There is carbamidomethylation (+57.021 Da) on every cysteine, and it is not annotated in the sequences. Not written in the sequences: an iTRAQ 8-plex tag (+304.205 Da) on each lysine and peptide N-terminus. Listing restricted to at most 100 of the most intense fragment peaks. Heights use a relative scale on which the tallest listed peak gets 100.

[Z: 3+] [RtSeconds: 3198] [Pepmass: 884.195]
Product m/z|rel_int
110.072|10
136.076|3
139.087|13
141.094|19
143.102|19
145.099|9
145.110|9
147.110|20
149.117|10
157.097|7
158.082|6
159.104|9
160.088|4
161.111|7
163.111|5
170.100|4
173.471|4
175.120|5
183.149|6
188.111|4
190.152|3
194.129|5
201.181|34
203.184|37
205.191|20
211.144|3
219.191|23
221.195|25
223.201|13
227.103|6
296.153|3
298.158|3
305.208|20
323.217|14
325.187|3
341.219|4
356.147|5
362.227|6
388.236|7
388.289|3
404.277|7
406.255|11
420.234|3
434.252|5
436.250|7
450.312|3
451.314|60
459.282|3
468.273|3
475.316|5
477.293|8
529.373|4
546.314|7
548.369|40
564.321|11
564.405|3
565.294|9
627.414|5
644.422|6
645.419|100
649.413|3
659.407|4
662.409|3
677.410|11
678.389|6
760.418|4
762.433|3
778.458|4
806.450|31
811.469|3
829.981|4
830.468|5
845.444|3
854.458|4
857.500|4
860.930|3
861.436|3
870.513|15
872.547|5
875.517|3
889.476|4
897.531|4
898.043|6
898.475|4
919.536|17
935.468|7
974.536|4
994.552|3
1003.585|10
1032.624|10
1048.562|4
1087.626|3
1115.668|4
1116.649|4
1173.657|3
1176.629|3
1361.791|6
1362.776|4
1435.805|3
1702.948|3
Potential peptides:
1) TASIEIITLDKPDPPK (prob. 0.99)
Modifications: only the fixed ones
Calculated monoisotopic mass: 2649.5721 Da
Matched intensity: 40%
Order taken from the database: T8-D10, P12-D13
Peaks accounted for: 451.314 y1 | 548.369 y2 | 645.419 y3 | 323.217 y3^2 | 857.500 y5 | 1087.626 y14^2 | 406.255 b1 | 477.293 b2 | 564.321 b3 | 677.410 b4 | 806.450 b5 | 919.536 b6 | 1032.624 b7 | 1361.791 b10 | 897.531 b11^2 | 1003.585 b13^2 | 627.414 y3-18 | 459.282 b2-18 | 546.314 b3-18 | 659.407 b4-18 | 1115.668 b8-18 | 649.413 a4 | 778.458 a5

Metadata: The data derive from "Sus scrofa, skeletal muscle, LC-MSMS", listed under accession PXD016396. The sample analysed here came from Sus scrofa domesticus. Experimental condition: run type: fraction series; strain: Duroc x Landrace x Large White crossbred; material: longissimus dorsi skeletal muscle; multiplexed diets: control (1.31% lysine), lysine deficiency (0.83% lysine), lysine rescue, pooled reference; fraction: 14. Protease: trypsin. These are HCD spectra acquired on Orbitrap Fusion.